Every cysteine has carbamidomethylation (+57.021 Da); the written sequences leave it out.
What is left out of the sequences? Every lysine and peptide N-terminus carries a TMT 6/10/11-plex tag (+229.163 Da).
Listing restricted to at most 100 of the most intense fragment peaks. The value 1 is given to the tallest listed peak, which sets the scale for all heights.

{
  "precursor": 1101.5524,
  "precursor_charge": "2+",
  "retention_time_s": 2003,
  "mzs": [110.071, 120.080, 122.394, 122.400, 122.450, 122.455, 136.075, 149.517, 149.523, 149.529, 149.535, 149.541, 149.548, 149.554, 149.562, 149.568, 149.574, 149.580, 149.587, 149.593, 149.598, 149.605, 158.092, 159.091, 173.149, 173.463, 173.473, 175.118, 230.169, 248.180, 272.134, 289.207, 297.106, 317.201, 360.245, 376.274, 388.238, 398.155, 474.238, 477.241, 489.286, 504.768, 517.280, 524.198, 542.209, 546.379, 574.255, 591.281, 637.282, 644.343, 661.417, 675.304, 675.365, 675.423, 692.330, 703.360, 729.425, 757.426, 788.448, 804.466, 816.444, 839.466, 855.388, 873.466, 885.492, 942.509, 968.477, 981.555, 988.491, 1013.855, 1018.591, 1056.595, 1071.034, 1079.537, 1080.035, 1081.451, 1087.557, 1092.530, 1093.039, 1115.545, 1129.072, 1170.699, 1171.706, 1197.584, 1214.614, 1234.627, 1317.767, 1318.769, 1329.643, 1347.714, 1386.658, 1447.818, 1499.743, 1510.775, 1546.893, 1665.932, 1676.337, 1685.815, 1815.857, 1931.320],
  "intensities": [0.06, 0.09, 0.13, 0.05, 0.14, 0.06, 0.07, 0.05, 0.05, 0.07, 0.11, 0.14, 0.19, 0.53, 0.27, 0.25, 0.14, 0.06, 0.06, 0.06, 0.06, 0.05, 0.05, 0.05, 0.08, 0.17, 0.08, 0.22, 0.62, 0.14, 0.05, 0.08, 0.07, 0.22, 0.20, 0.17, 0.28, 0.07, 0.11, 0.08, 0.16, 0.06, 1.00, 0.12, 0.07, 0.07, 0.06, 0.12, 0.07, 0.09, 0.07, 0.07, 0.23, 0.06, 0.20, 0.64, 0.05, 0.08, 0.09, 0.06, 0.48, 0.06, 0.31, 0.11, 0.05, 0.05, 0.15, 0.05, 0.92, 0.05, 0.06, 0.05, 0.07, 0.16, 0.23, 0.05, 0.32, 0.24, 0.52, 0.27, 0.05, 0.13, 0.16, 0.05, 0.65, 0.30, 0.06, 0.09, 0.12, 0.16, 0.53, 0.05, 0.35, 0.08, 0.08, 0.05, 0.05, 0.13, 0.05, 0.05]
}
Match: SAEWLGDVFIYTNSTNR (0.99)
Elemental formula: C96[13C]4H149N24[15N]O31
Error: -2.4 ppm
Bond coverage: 14 of 16
Organism: Chaetomium thermophilum
Neutral mass: 2201.090 Da
Interpreted peaks: 175.12 [y1+ +R] | 477.24 [y4+ +STN] | 591.28 [y5+ +N] | 692.33 [y6+ +T] | 855.39 [y7+ +Y] | 968.48 [y8+ +I] | 1115.55 [y9+ +F] | 1214.61 [y10+ +V] | 1329.64 [y11+ +D] | 1386.66 [y12+ +G] | 1499.74 [y13+ +L] | 1685.82 [y14+ +W] | 317.20 [b1+ +S] | 388.24 [b2+ +A] | 517.28 [b3+ +E] | 703.36 [b4+ +W] | 816.44 [b5+ +L] | 873.47 [b6+ +G] | 988.49 [b7+ +D] | 1087.56 [b8+ +V] | 1234.63 [b9+ +F] | 1347.71 [b10+ +I] | 1510.78 [b11+ +Y] | 158.09 [y1-NH3+] | 272.13 [y2-NH3+] | 574.26 [y5-NH3+] | 675.30 [y6-NH3+] | 1197.58 [y10-NH3+] | 289.21 [a1+] | 360.25 [a2+] | 489.29 [a3+] | 675.37 [a4+] | 788.45 [a5+] | 1093.04 [p-NH3++] | 120.08 [immonium F] | 136.08 [immonium Y] | 159.09 [immonium W] | 230.17 [intact tag]

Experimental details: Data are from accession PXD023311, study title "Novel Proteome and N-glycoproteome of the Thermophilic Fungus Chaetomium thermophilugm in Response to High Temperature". In terms of species, the sample is from Thermochaetoides thermophila. Recorded for this sample: strain: CGMCC 3.17990; material: mycelium; medium: CCM medium; time: 3 days growth; temperature: 30, 50 and 55 °C mixed in one TMT set; fraction: 12. The peptides result from digestion with trypsin. Tandem mass spectra were obtained on Q Exactive Plus by means of HCD fragmentation.